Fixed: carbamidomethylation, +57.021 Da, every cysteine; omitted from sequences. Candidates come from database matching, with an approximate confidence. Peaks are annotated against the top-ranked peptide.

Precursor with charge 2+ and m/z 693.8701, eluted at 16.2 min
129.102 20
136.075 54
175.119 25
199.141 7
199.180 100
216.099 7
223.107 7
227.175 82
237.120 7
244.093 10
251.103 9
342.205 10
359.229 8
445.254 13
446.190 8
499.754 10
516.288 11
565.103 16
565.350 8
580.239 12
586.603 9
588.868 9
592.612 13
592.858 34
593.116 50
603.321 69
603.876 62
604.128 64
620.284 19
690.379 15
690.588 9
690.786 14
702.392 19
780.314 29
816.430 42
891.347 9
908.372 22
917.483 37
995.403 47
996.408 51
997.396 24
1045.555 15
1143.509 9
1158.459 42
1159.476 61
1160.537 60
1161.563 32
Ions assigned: y1 +R (175.119); y4 +AAQ (445.254); y5 +A (516.288); y6 +S (603.321); y7 +V (702.392); y8 +N (816.430); y9 +T (917.483); y10 +Q (1045.555); b2 +IL (227.175); b3 +D (342.205); a2 (199.180)
Putative peptide: ILDQTNVSAAAQR, confident
Modifications: none | Elemental formula: C57H99N19O21 | Calculated monoisotopic mass: 1385.7263 Da | Matched intensity: 33% | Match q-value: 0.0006 | Protein match: Heterogeneous nuclear ribonucleoprotein U (HNRNPU, Q00839) | Species: Homo sapiens | Precursor neutral mass: 1385.726 Da

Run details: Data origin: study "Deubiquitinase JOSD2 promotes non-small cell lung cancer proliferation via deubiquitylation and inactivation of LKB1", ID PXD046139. Sampled organism(s): Homo sapiens. The proteins were cleaved with trypsin. The spectra come from Q Exactive Plus, and fragmentation was by HCD.